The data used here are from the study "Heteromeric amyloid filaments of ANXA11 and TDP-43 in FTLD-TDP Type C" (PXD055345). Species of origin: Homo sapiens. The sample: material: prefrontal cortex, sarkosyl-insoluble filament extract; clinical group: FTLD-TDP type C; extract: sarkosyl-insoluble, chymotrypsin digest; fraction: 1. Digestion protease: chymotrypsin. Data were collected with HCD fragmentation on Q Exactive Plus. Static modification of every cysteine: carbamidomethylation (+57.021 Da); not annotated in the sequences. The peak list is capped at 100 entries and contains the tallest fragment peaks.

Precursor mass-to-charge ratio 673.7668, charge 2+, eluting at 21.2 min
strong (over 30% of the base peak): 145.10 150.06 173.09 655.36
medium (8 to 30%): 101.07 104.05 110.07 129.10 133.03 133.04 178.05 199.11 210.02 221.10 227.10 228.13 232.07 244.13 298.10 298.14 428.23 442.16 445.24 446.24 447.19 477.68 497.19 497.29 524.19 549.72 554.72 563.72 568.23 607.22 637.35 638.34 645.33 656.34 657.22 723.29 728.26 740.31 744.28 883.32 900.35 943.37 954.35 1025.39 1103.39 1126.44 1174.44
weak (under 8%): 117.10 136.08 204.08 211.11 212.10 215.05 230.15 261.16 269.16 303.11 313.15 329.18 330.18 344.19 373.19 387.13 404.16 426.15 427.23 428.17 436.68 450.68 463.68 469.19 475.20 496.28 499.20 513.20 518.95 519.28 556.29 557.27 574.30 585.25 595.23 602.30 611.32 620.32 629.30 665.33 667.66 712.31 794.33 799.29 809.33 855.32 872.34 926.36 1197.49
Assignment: TAACAQHCPEAM
Est. probability: 99%
Elemental formula: C52H83N17O19S3
Calculated mass: 1345.5213 Da
Mass error: -1.7 ppm
Matched intensity: 54%
Backbone bonds with an ion: 10 of 11
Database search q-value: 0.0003
Cleavage: one end was not made by the enzyme
Residues the ladder does not order: T1-A2
Fragment ions:
mz,ion
101.07,imm Q
104.05,imm M
110.07,imm H
133.04,imm C(cam)
145.10,a2
150.06,y1
173.09,b2
199.11,PE-CO internal
204.08,AC-CO internal
221.10,y2
227.10,PE internal
232.07,AC internal
244.13,b3
298.10,HC internal
298.14,PEA internal
303.11,AAC internal
387.13,CPE internal
404.16,b4
426.15,QHC internal
436.68,y7++
442.16,b8-NH3++
447.19,y4
450.68,b8++
475.20,b5
497.19,CAQH internal
499.20,b9++
524.19,HCPE internal
554.72,b10-H2O++
563.72,b10++
607.22,y5
712.31,a7
723.29,b7-NH3
740.31,b7
744.28,y6
872.34,y7
883.32,b8-NH3
900.35,b8
926.36,y8-NH3
943.37,y8
1126.44,b10
1174.44,y10